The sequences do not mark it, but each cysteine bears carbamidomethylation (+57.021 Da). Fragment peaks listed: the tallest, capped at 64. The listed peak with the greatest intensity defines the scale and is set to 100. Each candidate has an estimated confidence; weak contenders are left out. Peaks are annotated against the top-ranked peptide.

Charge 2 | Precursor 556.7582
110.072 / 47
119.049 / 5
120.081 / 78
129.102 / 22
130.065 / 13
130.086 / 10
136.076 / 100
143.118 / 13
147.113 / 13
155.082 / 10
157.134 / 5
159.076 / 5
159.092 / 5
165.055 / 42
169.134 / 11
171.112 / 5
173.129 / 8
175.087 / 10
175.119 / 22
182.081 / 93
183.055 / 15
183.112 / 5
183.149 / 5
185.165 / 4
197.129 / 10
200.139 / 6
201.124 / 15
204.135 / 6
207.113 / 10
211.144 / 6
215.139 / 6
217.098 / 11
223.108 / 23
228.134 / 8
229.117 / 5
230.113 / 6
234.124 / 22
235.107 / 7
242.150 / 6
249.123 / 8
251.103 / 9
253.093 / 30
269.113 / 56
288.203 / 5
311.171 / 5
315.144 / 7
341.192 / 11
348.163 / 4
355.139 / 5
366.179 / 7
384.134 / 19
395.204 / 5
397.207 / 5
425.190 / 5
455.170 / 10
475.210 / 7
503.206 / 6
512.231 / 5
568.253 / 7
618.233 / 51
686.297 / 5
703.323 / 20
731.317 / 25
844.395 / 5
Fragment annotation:
mz,ion
110.07,imm(H)
136.08,imm(Y)
173.13,int(LS-CO)
182.08,y1
183.11,int(LS-H2O)
201.12,int(LS)
207.11,a2
217.10,b2-H2O
229.12,int(DI)
235.11,b2
251.10,y2-H2O
253.09,int(HD)
269.11,y2
366.18,int(HDI)
384.13,int(MHD)
455.17,int(AMHD)
475.21,a4
503.21,b4
618.23,b5
703.32,a6
731.32,b6
844.40,b7
Candidate sequences: {"YAMHDILSY": "99%"}
Molecular formula: C51H73N11O15S | Intensity explained: 54% | Cleavages seen: 6 of 8 | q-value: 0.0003

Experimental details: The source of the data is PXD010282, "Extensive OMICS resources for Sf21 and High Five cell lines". Species in the dataset: Spodoptera frugiperda and Trichoplusia ni. Recorded for this sample: strain: Sf21; material: cells; extract: tryptic peptides, high pH reversed-phase prefractionated; method: MaxQuant Andromeda peak list, HCD FTMS. Protease used: trypsin. Fragments with a clear isotope pattern were recalculated as singly charged ions.